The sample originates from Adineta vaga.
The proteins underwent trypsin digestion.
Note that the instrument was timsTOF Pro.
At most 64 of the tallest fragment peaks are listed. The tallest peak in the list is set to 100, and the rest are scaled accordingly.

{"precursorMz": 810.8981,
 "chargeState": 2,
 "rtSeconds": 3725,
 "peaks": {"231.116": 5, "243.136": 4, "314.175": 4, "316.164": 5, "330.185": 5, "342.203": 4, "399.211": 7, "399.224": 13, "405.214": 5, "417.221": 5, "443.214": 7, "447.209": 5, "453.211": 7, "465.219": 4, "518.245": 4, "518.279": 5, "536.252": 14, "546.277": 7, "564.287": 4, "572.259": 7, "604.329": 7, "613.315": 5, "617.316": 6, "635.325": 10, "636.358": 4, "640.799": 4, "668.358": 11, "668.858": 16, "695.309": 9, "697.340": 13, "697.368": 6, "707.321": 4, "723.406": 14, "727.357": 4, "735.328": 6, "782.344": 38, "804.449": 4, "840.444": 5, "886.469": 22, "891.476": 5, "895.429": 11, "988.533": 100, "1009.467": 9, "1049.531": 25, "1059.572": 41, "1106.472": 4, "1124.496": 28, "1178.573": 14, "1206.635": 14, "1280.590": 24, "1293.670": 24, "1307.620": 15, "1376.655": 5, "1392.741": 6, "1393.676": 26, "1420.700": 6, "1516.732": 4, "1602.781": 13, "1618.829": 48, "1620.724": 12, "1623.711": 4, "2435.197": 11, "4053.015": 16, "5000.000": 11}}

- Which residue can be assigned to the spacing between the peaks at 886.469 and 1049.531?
  The residue matching the gap of 163.062 is tyrosine (Y), residue mass 163.063.

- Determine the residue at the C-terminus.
  That is lysine (K).

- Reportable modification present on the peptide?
  Negative.

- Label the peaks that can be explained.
  314.175 -> b3, 443.214 -> b4, 572.259 -> b5, 723.406 -> y6, 735.328 -> b6, 886.469 -> y7, 1049.531 -> y8, 1178.573 -> y9, 1307.620 -> y10, 1420.700 -> y11

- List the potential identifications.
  {"AEIEEYYSNYLVK": "99%"}